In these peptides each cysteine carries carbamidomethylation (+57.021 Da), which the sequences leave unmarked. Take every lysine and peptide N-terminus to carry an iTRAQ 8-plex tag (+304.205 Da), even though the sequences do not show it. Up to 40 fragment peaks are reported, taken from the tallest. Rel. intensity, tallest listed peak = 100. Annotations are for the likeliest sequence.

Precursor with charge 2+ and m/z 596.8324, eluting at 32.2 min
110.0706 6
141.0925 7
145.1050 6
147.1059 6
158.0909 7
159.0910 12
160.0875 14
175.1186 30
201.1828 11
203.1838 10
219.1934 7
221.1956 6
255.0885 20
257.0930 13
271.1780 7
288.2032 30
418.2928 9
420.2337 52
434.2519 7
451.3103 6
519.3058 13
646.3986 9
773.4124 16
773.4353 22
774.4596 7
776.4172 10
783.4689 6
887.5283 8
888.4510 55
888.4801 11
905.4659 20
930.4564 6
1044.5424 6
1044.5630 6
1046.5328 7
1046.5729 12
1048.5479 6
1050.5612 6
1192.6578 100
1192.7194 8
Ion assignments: 175.1186 is y_1 +R; 288.2032 is y_2 +L; 773.4353 is y_6; 420.2337 is b_1 +D; 519.3058 is b_2 +V; 776.4172 is b_4 +WA; 905.4659 is b_5 +E; 158.0909 is y_1-NH3; 271.1780 is y_2-NH3; 1192.6578 is parent; 159.0910 is immonium W
Peptide candidates:
* DVWAELR (almost certain, 99%)
Mods: only the fixed ones | Theoretical neutral mass: 1191.6555 Da | Intensity explained: 50% | Cleavages seen: 5 of 6 | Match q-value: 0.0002 | Protein: Carnitine O-palmitoyltransferase 2, mitochondrial (Cpt2, P52825) | Protein positions: 297-303

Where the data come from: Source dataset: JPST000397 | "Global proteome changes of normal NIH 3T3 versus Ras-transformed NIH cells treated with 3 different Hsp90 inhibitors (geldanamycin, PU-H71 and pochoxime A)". Sample organism: Mus musculus. Experimental condition: material: cultured fibroblast cells; time: 24 h treatment; medium: DMEM with 10% fetal bovine serum; mixed in run: normal NIH-3T3 and Ras-transformed NIH-3T3 cells treated with vehicle (DMSO), geldanamycin, PU-H71 or pochoxime A. For digestion, trypsin was used. Mass spectrometer used: TripleTOF 5600.